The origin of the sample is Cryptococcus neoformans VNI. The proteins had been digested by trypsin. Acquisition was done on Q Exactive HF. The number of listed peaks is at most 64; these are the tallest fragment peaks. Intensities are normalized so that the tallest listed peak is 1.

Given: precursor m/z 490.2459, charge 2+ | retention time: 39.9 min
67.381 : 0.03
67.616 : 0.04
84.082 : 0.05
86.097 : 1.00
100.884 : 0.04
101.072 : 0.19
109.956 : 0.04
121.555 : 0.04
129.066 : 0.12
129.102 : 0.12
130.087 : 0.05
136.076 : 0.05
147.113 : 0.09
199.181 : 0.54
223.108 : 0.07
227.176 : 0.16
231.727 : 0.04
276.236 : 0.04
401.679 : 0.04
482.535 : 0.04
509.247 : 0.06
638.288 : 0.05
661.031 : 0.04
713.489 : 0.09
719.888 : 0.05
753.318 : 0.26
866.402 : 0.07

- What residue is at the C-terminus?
  Arginine [R].

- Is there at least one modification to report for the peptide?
  No, there is none to report.

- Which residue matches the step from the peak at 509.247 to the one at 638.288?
  The two peaks differ by 129.041; this matches glutamate (E), residue mass 129.043.

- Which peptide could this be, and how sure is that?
  - ILDENYGR, probability 0.99

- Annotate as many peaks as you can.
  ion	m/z
y(4)	509.247
y(5)	638.288
y(6)	753.318
y(7)	866.402
b(2)	227.176
a(2)	199.181
immonium L/I	86.097
immonium Y	136.076

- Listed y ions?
  y4, y5, y6 and y7.